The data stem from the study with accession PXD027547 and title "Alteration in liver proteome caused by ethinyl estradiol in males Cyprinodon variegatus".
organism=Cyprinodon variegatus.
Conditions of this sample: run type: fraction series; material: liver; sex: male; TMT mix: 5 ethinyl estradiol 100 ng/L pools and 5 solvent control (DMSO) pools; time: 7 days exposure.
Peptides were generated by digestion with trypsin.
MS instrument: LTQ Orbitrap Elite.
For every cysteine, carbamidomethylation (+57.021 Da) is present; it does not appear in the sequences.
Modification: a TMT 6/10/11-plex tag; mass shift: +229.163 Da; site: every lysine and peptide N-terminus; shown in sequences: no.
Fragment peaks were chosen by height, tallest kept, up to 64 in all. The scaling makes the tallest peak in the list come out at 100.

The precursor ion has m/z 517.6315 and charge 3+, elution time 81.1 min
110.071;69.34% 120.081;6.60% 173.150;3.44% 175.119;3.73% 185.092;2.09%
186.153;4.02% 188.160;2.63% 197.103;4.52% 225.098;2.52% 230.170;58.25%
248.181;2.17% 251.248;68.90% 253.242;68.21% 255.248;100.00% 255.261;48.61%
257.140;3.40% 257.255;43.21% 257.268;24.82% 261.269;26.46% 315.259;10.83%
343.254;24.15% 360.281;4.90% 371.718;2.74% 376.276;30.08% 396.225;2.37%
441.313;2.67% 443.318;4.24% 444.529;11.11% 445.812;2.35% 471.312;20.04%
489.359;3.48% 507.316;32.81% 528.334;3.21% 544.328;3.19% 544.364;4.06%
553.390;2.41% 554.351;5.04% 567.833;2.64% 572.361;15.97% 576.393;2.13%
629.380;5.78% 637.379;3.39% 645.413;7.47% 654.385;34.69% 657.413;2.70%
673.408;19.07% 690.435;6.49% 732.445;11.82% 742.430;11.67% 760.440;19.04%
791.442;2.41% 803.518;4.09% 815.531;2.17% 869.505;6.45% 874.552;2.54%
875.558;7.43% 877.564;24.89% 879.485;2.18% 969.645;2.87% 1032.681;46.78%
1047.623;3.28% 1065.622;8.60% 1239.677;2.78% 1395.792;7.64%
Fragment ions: y1 376.28, y2 507.32, y3 654.39, y4 791.44, y4^2 396.23, b1 343.25, b2 471.31, b3 572.36, b4 673.41, b5 760.44, b3-18 554.35, b5-18 742.43, b6-18 879.49, a1 315.26, a2 443.32, a3 544.36, a4 645.41, a5 732.45, imm. H 110.07, imm. F 120.08, cleaved tag 230.17
Putative peptide: LQTTSHFMK (high, 99%)
PTMs: only the fixed ones
Formula: C64[13C]8H117N15[15N]2O18S
Mass error: +2.2 ppm
Share of listed intensity explained: 40%
Bond coverage: 8 of 8
Protein match: Acyl carrier protein (A0A3Q2DJV8)
Taxon: Cyprinodon variegatus
Observed mass: 1549.873 Da